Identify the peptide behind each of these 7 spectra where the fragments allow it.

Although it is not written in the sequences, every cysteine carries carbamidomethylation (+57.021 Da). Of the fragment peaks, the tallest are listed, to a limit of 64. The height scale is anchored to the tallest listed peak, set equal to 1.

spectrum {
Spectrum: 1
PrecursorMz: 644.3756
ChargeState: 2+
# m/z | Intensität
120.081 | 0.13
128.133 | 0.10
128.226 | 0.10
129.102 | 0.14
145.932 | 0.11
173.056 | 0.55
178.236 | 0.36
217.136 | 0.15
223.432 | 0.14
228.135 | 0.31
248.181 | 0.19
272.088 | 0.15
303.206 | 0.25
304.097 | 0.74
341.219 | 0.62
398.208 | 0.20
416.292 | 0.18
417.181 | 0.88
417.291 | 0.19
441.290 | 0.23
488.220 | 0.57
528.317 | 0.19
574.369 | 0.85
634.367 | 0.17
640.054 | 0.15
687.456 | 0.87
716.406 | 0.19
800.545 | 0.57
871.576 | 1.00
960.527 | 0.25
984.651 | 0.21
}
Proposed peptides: unassigned

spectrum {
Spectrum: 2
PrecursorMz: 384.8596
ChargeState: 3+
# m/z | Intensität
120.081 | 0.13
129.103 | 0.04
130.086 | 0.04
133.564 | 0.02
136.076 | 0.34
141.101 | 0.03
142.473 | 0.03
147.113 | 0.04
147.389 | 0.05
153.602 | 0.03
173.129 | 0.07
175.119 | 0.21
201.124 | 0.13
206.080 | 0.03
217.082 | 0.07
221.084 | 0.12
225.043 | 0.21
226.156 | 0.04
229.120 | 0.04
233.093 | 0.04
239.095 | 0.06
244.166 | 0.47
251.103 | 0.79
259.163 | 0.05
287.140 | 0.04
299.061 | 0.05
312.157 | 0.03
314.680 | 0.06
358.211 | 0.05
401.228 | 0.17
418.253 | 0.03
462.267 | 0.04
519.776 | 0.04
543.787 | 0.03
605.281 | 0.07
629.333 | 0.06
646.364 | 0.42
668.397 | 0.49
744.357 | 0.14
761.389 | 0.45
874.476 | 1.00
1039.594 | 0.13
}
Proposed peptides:
1) DYLDEVSRR (98%)
Explained intensity: 61%
Identified fragments: imm(Y) at 136.076, y1 at 175.119, internal LD-CO at 201.124, internal LD at 229.120, a2 at 251.103, y4++ at 259.163, y5-H2O++ at 314.680, y3-NH3 at 401.228, y3 at 418.253, y5-NH3 at 629.333, y5 at 646.364, y6-NH3 at 744.357, y6 at 761.389, y7 at 874.476

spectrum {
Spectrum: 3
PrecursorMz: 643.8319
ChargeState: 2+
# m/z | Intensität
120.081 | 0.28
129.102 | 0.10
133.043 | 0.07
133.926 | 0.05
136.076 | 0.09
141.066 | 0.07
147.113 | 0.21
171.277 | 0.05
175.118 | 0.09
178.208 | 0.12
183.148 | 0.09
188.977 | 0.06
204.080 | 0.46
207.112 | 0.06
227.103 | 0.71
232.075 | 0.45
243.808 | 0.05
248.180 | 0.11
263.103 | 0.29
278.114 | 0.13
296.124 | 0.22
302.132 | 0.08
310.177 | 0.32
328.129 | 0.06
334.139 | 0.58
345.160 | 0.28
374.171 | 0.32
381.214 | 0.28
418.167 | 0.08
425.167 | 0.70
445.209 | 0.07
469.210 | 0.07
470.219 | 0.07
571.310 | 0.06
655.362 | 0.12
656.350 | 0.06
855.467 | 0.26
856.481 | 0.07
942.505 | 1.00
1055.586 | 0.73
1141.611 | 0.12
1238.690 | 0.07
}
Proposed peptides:
1) CALSSLYAVFR (85%)
Explained intensity: 42%
Protein match: GTPase-activating protein and VPS9 domain-containing protein 1 (LOC113494592, A0A7E5VKT0)
Species: Trichoplusia ni
Identified fragments: imm(F) at 120.081, a1 at 133.043, imm(Y) at 136.076, y1 at 175.118, a2 at 204.080, b2 at 232.075, b3 at 345.160, y5 at 655.362, y7 at 855.467, y8 at 942.505, y9 at 1055.586

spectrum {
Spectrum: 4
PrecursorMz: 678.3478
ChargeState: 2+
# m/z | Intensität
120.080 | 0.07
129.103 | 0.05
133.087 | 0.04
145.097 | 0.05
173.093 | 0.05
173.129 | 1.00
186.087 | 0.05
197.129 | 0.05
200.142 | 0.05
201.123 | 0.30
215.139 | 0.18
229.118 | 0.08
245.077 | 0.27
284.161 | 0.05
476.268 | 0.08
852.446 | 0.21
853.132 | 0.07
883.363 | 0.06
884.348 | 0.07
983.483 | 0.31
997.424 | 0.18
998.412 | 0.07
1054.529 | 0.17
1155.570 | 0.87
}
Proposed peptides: no confident match

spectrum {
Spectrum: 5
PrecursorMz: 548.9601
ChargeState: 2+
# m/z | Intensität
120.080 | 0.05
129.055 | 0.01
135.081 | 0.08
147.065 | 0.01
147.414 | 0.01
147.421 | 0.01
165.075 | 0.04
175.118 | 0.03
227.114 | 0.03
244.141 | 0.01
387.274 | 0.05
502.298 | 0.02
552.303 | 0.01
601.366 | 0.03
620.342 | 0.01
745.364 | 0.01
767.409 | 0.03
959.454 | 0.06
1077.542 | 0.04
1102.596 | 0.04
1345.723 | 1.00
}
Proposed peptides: unidentified

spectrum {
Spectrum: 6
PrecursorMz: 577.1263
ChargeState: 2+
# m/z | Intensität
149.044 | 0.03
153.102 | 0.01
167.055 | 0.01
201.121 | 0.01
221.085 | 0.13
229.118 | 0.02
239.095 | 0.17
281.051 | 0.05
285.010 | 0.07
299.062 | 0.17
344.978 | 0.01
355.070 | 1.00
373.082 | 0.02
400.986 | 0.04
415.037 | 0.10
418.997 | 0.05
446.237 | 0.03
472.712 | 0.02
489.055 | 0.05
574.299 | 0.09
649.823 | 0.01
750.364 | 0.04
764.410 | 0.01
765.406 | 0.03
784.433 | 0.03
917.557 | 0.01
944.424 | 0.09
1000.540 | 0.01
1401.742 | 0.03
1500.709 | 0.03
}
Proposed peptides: no peptide assigned

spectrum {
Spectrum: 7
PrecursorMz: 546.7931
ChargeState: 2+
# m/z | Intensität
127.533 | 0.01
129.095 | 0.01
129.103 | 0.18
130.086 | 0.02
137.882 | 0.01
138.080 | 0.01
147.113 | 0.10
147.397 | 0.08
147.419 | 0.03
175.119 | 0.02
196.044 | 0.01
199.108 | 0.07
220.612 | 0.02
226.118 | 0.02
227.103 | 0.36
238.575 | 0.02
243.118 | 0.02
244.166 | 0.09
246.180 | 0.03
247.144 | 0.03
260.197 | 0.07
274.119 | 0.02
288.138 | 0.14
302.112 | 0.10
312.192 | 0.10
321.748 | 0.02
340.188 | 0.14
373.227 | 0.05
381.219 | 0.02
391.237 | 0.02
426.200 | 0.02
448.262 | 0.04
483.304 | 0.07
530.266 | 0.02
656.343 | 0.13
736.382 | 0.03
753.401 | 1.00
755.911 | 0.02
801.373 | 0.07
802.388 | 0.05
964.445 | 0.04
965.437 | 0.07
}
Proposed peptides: not identified

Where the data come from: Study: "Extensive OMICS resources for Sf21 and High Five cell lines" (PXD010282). Species in the dataset: Spodoptera frugiperda and Trichoplusia ni. Cell pellets lysed by sonication in RapiGest, reduced/alkylated, TCA precipitated, LysC/trypsin digested, HLB desalted, offline high-pH RP fractionation into 10 pooled fractions; nanoLC-MS/MS DDA HCD on Orbitrap Fusion Lumos. The proteins underwent trypsin digestion. The software merged each recognised isotope cluster into one peak at charge 1.